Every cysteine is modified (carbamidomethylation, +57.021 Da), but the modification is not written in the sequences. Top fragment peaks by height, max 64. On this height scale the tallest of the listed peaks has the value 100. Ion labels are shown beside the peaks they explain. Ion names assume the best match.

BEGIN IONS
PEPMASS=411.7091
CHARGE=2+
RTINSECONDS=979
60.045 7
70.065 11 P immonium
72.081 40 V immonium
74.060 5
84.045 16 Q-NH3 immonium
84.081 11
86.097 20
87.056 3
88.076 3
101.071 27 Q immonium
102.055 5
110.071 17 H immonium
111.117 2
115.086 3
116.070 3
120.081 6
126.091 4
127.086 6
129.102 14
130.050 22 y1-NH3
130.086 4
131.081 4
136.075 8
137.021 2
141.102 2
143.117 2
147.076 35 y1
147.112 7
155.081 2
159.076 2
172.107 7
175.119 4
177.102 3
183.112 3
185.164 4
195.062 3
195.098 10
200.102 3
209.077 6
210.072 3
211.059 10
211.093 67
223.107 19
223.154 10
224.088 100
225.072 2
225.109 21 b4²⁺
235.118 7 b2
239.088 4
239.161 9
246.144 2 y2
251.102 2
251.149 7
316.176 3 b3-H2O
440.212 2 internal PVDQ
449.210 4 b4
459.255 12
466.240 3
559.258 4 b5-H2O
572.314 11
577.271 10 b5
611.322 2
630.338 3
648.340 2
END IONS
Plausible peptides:
* HPVDQVQ (85%)
Modifications: none; Elemental formula: C35H55N11O12; Matched intensity: 34%; Measured neutral mass: 821.404 Da

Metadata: The sample: material: liver. Enzyme: trypsin. Ions fragmented via HCD.